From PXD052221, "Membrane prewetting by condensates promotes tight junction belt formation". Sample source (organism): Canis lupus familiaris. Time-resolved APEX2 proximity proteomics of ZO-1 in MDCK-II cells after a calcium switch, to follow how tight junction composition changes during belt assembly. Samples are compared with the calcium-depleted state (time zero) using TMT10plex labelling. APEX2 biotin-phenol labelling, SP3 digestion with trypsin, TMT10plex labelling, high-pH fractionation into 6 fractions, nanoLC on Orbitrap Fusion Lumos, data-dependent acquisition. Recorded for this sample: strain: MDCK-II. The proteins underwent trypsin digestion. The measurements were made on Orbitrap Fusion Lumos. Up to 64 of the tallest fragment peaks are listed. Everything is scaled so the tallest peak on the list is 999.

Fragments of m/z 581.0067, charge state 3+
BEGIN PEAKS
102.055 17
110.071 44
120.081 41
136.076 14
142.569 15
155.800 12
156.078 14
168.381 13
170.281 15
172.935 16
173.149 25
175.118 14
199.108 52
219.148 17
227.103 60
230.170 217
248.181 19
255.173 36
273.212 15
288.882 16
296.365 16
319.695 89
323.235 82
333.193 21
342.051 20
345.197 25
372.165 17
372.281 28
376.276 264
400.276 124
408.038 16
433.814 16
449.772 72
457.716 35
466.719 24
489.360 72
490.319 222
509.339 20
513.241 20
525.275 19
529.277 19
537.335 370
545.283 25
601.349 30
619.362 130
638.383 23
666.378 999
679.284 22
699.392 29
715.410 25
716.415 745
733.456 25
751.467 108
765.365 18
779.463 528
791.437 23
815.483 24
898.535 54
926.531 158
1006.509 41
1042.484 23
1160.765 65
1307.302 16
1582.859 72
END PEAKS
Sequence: (+229.16)-GIHELFVPENK(+229.16)
Certainty: 0.99
Modifications: a TMT 6/10/11-plex tag on the N-terminus and a TMT 6/10/11-plex tag on K11; Calculated mass: 1739.9976 Da; Mass error: +0.4 ppm; Explained intensity: 79%; Backbone bonds with an ion: 9 of 10; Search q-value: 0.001; Neutral mass: 1739.998 Da; Order not shown by the fragments: G1-I2
Marked peaks: 102.055 (immonium E) | 110.071 (immonium H) | 120.081 (immonium F) | 199.108 (internal PE-28) | 227.103 (internal PE) | 230.170 (cleaved tag) | 372.281 (a2) | 376.276 (y1) | 400.276 (b2) | 490.319 (y2) | 509.339 (a3) | 537.335 (b3) | 601.349 (y3-18) | 619.362 (y3) | 638.383 (a4) | 666.378 (b4) | 699.392 (y4-17) | 716.415 (y4) | 751.467 (a5) | 779.463 (b5) | 815.483 (y5) | 898.535 (a6) | 926.531 (b6)